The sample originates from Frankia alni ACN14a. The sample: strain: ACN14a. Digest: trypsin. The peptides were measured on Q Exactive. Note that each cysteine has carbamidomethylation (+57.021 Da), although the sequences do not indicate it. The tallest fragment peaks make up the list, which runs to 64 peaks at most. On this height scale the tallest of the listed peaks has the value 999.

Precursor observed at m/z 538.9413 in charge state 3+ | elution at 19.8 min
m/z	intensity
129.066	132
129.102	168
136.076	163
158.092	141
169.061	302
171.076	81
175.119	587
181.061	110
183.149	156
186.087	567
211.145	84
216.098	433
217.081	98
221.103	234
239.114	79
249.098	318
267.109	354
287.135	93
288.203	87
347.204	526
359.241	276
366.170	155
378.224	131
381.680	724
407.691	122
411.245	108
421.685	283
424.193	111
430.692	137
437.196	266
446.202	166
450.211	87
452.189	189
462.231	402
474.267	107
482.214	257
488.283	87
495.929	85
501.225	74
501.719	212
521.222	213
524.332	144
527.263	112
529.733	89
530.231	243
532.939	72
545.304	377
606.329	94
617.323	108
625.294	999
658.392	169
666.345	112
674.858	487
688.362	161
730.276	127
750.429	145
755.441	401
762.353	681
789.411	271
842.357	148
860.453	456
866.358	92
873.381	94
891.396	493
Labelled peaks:
y1 175.119
y2 288.203
y3 359.241
y4 474.267
y5 545.304
y6 658.392
y7 755.441
y7++ 378.224
y11++ 606.329
y12++ 674.858
y13+++ 495.929
b2 267.109
b7++ 430.692
y1-NH3 158.092
y12-NH3++ 666.345
b2-H2O 249.098
b7-H2O++ 421.685
a2 239.114
precursor-H2O+++ 532.939
Ranking: {"EHHRDGQPLADALR": 0.99}
Modifications: none
Monoisotopic mass: 1613.8023 Da
Error: -0.1 ppm
Intensity explained: 29%
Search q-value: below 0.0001
From protein: Proteasome subunit alpha (prcA, Q0RLT6)
Taxon: Frankia alni
Apparently also in the isolation window: SQATAEAELR (2+), giving b2 216.098, b3 287.135, y4 488.283, y5 617.323, y6 688.362, y7 789.411, y8 860.453